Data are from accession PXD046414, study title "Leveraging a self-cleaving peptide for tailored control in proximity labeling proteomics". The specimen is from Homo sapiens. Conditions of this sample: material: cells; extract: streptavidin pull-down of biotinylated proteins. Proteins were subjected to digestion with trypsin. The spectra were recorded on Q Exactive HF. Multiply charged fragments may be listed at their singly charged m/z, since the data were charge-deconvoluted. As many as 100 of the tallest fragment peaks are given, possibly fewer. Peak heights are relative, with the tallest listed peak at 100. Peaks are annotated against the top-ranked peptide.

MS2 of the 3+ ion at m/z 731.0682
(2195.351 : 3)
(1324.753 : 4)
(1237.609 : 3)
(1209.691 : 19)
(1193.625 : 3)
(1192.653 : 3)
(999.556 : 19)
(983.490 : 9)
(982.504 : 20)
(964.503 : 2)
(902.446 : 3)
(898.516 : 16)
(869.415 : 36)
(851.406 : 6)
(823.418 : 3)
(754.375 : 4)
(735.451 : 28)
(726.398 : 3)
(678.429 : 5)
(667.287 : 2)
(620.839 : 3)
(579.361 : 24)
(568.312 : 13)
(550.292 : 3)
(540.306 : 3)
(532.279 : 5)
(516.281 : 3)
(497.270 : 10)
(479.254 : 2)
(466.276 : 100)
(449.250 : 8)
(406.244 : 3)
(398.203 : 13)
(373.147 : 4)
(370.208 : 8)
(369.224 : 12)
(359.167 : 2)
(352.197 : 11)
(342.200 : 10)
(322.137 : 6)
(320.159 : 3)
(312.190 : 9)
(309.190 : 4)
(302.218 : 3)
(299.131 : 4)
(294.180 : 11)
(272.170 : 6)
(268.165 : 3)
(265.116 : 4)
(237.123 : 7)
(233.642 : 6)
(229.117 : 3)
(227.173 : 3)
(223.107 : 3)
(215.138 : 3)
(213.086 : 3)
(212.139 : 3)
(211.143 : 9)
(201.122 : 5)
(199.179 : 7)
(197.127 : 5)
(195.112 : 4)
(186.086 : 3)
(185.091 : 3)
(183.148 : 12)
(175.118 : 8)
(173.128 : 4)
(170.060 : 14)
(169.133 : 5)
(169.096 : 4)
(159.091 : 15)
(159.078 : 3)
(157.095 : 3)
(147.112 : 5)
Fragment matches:
175.118,y1
272.170,y2
369.224,y3
466.276,y4
233.642,y4²⁺
579.361,y5
678.429,y6
735.451,y7
898.516,y8
999.556,y9
1209.691,y11
299.131,b4
398.203,b5
497.270,b6
568.312,b7
754.375,b8
869.415,b9
982.504,b10
1192.653,b12
352.197,y3-NH3
449.250,y4-NH3
479.254,b6-H2O
550.292,b7-H2O
851.406,b9-H2O
964.503,b10-H2O
370.208,a5
726.398,a8
157.095,int(GV)
183.148,int(IP-CO)
195.112,int(PP)
197.127,int(IT-H2O)
201.122,int(DI-CO)
211.143,int(IP)
215.138,int(IT)
229.117,int(DI)
237.123,int(TY-CO)
265.116,int(TY)
294.180,int(PIT-H2O)
312.190,int(PIT)
320.159,int(YGV)
322.137,int(TYG)
373.147,int(AWD)
532.279,int(PITYG)
159.091,imm W
Sequence: PGSGVVAWDIPITYGVLPPPR (0.99)
PTMs: none
Calculated monoisotopic mass: 2190.1837 Da
Precursor mass error: -0.4 ppm
Bond coverage: 16 of 20
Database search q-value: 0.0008
Organism: Homo sapiens
Order taken from the database: P1-G4, P11-I12